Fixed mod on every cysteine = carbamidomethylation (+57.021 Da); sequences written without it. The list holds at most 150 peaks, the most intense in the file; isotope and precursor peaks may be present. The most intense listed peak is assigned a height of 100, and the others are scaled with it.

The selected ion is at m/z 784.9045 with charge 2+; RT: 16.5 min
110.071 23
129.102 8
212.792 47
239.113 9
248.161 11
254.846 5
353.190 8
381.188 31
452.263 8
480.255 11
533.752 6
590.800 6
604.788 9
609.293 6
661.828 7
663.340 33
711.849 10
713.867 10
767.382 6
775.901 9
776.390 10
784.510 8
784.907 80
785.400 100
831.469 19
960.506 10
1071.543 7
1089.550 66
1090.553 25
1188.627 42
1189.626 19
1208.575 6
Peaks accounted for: 248.16 = y2 +TK, 831.47 = y7, 960.51 = y8 +E, 1089.55 = y9 +E, 1188.63 = y10 +V, 663.34 = y11++ +H, 713.87 = y12++ +T, 381.19 = b4, 480.26 = b5 +V, 609.29 = b6 +E, 1208.58 = b11, 604.79 = b11++, 711.85 = b13++ +LT, 129.10 = y1-H2O, 1071.54 = y9-H2O, 353.19 = a4, 452.26 = a5, 775.90 = precursor-H2O++, 776.39 = precursor-NH3++, 784.91 = precursor++, 239.11 = int TH, 110.07 = imm(H), 1090.55 = y9 iso1, 1189.63 = y10 iso1
Top hit: AATHVEEGREQLTK
Reliability: 99%
Lower-ranked matches: none found
Mods: none
Calculated monoisotopic mass: 1567.7954 Da
Intensity explained: 72%
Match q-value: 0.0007
Species: Dreissena polymorpha

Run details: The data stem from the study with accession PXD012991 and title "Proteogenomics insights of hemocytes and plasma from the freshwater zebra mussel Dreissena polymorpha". The origin of the sample is Dreissena polymorpha. Digestion: trypsin. Mass spectrometer: Q Exactive.